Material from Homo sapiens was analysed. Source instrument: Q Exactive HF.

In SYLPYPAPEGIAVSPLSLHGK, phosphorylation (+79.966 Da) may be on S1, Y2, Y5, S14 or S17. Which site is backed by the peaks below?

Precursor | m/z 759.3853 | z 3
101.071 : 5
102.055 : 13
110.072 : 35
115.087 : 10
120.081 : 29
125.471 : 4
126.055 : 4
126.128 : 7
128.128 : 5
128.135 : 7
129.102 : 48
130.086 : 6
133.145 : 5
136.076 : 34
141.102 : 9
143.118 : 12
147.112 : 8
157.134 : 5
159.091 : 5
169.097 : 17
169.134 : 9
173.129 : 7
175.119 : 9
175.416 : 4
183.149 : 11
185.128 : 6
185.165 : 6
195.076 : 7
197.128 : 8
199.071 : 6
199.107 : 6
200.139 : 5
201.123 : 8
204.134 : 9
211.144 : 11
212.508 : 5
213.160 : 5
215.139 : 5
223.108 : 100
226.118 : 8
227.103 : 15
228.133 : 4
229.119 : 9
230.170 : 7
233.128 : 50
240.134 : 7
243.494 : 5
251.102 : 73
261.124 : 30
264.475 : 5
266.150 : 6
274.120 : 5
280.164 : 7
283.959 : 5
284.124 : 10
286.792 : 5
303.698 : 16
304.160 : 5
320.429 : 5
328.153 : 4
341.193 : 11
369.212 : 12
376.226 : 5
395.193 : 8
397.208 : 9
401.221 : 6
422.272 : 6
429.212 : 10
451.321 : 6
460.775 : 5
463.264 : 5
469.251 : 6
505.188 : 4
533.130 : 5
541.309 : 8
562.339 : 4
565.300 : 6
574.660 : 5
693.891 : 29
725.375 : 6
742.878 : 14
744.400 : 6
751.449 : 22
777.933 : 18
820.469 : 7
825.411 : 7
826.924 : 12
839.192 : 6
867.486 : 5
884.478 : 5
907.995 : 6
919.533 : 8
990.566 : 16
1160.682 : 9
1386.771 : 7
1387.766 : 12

Position of the modification: S14. Written out: SYLPYPAPEGIAVS(ph)PLSLHGK. Ion(s) y7++ at 376.226, y5 at 541.309 and y7 at 751.449: match for S14, no match for S17. Supporting ion data: y14++ at 742.878 and y16++ at 826.924. Fit: S14, not Y5. Agreement with b2 at 251.102, y14++ at 742.878 and y16++ at 826.924 is found for S14 but not for Y2.

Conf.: near certain
Interpreted peaks:
223.108  a2
251.102  b2
233.128  internal-PY-CO
129.102  y1-H2O
110.072  immonium H
136.076  immonium Y
261.124  internal-PY
693.891  y14-H3PO4++
751.449  y7
777.933  y16-H3PO4++
169.097  internal-PA
990.566  y10-H3PO4
227.103  internal-PE
742.878  y14++
102.055  immonium E
826.924  y16++
341.193  y3
211.144  internal-LP
183.149  internal-LP-CO
429.212  internal-PYPA
284.124  internal-PEG
204.134  y2
1160.682  y12-H3PO4
141.102  internal-PA-CO
397.208  internal-PEGI
919.533  y9-H3PO4
147.112  y1
201.123  internal-LS
541.309  y5
395.193  internal-PAPE
820.469  y8-H3PO4
173.129  internal-LS-CO
1386.771  y14-H3PO4
907.995  y18-H3PO4++
266.150  internal-PAP
199.107  internal-PE-CO
130.086  y1-NH3
185.128  internal-IA
565.300  internal-PAPEGI
376.226  y7++
157.134  internal-IA-CO